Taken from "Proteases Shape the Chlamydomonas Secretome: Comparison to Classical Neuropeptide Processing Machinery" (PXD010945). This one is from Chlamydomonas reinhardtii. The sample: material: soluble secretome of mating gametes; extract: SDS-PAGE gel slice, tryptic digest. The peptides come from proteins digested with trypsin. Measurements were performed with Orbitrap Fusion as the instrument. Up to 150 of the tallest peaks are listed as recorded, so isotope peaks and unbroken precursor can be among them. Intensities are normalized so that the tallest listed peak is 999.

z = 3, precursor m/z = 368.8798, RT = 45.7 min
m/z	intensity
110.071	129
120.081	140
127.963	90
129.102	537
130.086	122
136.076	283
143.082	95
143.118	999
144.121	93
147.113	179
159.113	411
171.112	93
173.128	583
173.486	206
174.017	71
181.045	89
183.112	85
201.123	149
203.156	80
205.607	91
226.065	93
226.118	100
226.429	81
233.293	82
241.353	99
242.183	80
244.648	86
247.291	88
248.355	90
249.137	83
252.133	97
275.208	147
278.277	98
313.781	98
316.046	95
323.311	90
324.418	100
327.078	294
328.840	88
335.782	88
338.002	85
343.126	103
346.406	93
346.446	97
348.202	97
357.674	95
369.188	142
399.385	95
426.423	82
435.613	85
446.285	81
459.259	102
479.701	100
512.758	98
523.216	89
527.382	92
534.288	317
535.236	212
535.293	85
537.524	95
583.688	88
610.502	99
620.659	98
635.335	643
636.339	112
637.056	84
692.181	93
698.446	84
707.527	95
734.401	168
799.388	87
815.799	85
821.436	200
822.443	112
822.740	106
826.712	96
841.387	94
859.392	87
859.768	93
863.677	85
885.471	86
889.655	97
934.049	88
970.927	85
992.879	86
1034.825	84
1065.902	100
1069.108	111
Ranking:
  GLLSVTGSDKK | 99%
Chemical formula: C47H85N13O17
Intensity explained: 32%
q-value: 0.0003
From protein: CobW C-terminal domain-containing protein (CHLRE_01g052000v5, A0A2K3E861)
Observed mass: 1103.618 Da
Stretches of unproven order: G1-L2, G7-D9
Peak labels: y1 (147.113), y2 (275.208), y5 (534.288), y6 (635.335), y7 (734.401), y8 (821.436), b2 (171.112), y1-H2O (129.102), y1-NH3 (130.086), y4-H2O (459.259), a2 (143.118), a2+i (144.121), y5+i (535.293), y6+i (636.339), y8+i (822.443)